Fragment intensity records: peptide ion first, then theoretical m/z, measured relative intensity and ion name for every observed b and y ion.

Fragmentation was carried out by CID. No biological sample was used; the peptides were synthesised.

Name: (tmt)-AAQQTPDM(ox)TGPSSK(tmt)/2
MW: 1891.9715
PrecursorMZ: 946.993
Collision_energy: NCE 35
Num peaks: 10
372.244 11 b2
500.303 22 b3
628.362 56 b4
647.393 22 y4
704.414 33 y5
729.409 100 b5
805.462 11 y6
952.497 11 y7
1164.577 67 y9
1265.625 22 y10

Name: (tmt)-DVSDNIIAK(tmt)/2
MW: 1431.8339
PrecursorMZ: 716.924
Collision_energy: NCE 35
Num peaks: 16
345.197 30 b1
376.276 27 y1
444.266 15 b2
447.313 40 y2
531.298 9 b3
560.397 40 y3
646.325 100 b4
673.481 13 y4
760.367 29 b5
787.524 90 y5
873.452 41 b6
902.551 12 y6
986.536 36 b7
989.583 32 y7
1057.573 23 b8
1088.651 20 y8

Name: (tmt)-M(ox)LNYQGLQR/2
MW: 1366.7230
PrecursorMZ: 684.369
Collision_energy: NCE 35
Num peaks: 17
303.178 7 y2
377.206 39 b1
382.706 4 y6(2+)
416.262 7 y3
439.728 7 y7(2+)
473.283 33 y4
490.290 15 b2
496.270 3 y8(2+)
604.333 6 b3
764.405 40 y6
767.396 25 b4
878.448 60 y7
895.455 49 b5
952.476 31 b6
991.532 100 y8
1065.560 42 b7
1193.619 39 b8

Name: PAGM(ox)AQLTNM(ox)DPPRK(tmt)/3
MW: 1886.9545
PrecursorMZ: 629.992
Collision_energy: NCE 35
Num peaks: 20
226.119 1 b3
363.745 100 y4(2+)
373.154 3 b4
376.276 3 y1
421.258 1 y5(2+)
444.191 2 b5
494.776 1 y6(2+)
551.797 6 y7(2+)
572.250 3 b6
602.321 15 y8(2+)
658.863 15 y9(2+)
685.334 2 b7
722.893 12 y10(2+)
726.482 11 y4
756.850 1 b14(2+)
758.411 15 y11(2+)
831.929 1 y12(2+)
860.440 12 y13(2+)
895.958 3 y14(2+)
1162.487 12 b11

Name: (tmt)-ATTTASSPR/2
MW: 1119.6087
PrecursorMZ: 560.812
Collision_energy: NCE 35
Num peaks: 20
175.119 19 y1
259.140 2 y5(2+)
272.172 22 y2
301.207 27 b1
309.664 3 y6(2+)
359.204 8 y3
360.188 4 y7(2+)
402.255 16 b2
410.712 5 y8(2+)
446.236 19 y4
503.303 21 b3
517.273 41 y5
604.350 18 b4
618.321 18 y6
675.387 41 b5
719.368 24 y7
762.419 41 b6
820.416 61 y8
849.452 100 b7
946.504 18 b8

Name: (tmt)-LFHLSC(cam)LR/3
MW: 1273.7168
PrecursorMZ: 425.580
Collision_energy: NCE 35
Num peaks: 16
175.119 4 y1
288.203 3 y2
314.194 68 b3(2+)
324.679 11 y5(2+)
343.254 5 b1
370.736 26 b4(2+)
393.208 8 y6(2+)
414.252 11 b5(2+)
448.234 18 y3
466.742 1 y7(2+)
490.323 65 b2
494.268 4 b6(2+)
535.266 100 y4
550.810 2 b7(2+)
627.382 47 b3
648.350 48 y5

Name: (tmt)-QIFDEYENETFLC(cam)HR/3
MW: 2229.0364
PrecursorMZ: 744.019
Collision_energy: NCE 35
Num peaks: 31
293.150 5 y4(2+)
312.178 11 y2
358.229 13 b1
366.684 5 y5(2+)
417.208 12 y6(2+)
471.313 18 b2
472.209 59 y3
481.729 5 y7(2+)
538.751 13 y8(2+)
585.293 55 y4
603.272 9 y9(2+)
618.381 29 b3
684.804 39 y10(2+)
732.361 100 y5
733.408 54 b4
806.838 4 y12(2+)
833.409 60 y6
862.451 86 b5
880.373 7 y13(2+)
936.915 7 y14(2+)
962.451 19 y7
1025.514 41 b6
1028.470 24 b14(2+)
1076.494 23 y8
1154.557 40 b7
1205.537 7 y9
1268.600 7 b8
1368.600 1 y10
1397.642 6 b9
1498.690 3 b10
1918.873 1 b13

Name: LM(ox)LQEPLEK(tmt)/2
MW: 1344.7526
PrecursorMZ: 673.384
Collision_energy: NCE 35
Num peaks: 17
261.127 9 b2
374.211 7 b3
376.276 21 y1
486.782 1 y6(2+)
502.269 12 b4
505.318 8 y2
543.324 11 y7(2+)
616.842 3 y8(2+)
618.402 4 y3
631.312 48 b5
715.455 100 y4
728.365 1 b6
841.449 6 b7
844.498 33 y5
970.491 14 b8
972.556 13 y6
1085.640 18 y7

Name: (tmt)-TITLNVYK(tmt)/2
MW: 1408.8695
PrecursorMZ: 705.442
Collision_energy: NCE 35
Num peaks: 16
331.218 40 b1
376.276 50 y1
433.271 1 y5(2+)
444.302 42 b2
539.339 81 y2
540.337 6 y7(2+)
545.350 48 b3
638.407 36 y3
658.434 38 b4
752.450 72 y4
772.477 49 b5
865.534 43 y5
871.545 53 b6
966.582 100 y6
1034.608 27 b7
1079.666 57 y7

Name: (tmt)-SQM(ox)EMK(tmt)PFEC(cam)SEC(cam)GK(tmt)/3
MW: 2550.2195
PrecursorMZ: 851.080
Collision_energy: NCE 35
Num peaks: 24
297.168 23 y3(2+)
317.202 8 b1
376.276 15 y1
433.297 31 y2
445.261 15 b2
593.328 54 y3
605.322 77 b6(2+)
671.802 38 y9(2+)
721.339 31 b4
722.370 31 y4
727.383 31 b8(2+)
791.904 77 b9(2+)
809.402 62 y5
871.919 8 b10(2+)
915.435 77 b11(2+)
969.433 77 y6
979.957 46 b12(2+)
1053.990 15 y13(2+)
1059.972 15 b13(2+)
1088.483 15 b14(2+)
1098.476 31 y7
1209.637 8 b6
1245.544 8 y8
1342.597 100 y9